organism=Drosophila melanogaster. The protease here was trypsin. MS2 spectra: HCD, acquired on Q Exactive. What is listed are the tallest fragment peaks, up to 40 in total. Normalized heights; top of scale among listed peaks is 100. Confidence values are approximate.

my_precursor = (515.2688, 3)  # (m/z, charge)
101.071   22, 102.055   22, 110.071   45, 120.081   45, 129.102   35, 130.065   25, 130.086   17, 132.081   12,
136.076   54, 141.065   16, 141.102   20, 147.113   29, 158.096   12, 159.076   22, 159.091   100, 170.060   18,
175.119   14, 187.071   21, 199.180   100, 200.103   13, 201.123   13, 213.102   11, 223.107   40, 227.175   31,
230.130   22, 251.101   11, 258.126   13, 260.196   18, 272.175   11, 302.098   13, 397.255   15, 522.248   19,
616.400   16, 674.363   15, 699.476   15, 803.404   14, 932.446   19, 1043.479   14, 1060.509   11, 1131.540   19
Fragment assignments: 199.180 = a2; 159.091 = Imm-W; 136.076 = Imm-Y; 110.071 = Imm-H; 129.102 = y1-H2O; 227.175 = b2; 147.113 = y1; 101.071 = Imm-Q; 102.055 = Imm-E; 230.130 = int. WA-CO; 1131.540 = y9; 522.248 = y8-NH3++; 932.446 = y7; 260.196 = y2; 130.086 = y1-NH3; 397.255 = y3; 674.363 = y5; 1043.479 = y8-NH3; 803.404 = y6; 258.126 = int. WA; 200.103 = int. AQ; 1060.509 = y8
Best candidate: LLWAQEEYNHLK
Confidence: high, 99%
Alternatives: none close
PTMs: none
Calculated mass: 1542.7831 Da
Precursor error: +1.0 ppm
Organism: Drosophila melanogaster
Neutral mass: 1542.785 Da
Residues the ladder does not order: Y8-N9